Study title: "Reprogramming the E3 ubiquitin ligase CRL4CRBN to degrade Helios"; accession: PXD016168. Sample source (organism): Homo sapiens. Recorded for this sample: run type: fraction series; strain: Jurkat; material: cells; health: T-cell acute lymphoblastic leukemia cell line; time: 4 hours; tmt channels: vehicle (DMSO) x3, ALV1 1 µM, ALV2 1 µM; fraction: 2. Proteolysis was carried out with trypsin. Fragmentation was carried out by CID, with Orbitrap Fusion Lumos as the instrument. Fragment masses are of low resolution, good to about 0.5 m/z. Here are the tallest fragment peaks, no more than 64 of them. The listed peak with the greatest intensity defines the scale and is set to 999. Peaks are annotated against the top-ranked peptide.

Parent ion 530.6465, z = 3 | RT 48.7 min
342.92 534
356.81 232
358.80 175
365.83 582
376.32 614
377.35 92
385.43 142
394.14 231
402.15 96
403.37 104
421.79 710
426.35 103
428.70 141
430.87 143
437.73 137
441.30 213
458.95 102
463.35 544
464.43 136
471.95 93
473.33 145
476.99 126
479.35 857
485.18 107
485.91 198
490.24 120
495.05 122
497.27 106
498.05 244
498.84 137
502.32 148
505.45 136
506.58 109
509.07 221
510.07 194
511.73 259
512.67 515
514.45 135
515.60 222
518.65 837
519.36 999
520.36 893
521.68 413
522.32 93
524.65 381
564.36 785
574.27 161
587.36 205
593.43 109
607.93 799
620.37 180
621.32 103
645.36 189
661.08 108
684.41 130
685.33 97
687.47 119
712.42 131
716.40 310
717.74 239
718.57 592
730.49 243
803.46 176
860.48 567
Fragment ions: b6++ 358.80, y5++ 365.83, y1 376.32, y1 isotope 377.35, b8-H2O++ 421.79, b8++ 430.87, y7++ 437.73, y2 463.35, y2 isotope 464.43, y8++ 473.33, b9++ 479.35, y3-H2O 502.32, y9++ 509.07, y3 520.36, precursor-H2O+++ 524.65, b11++ 564.36, b4 574.27, b12++ 607.93, b5 645.36, b6 716.40, y5 730.49, b7 803.46, b8 860.48
Sequences that fit:
* (tmt)-SSAVAASGPLGSK(tmt): firm, 99%
Mods: a TMT 6/10/11-plex tag on the N-terminus and a TMT 6/10/11-plex tag on K13; Error: -0.8 ppm; Backbone bonds with an ion: 9 of 12; From protein: Centrosomal protein of 104 kDa (CEP104, O60308); Position in protein: 890-902; Stretches of unproven order: S1-V4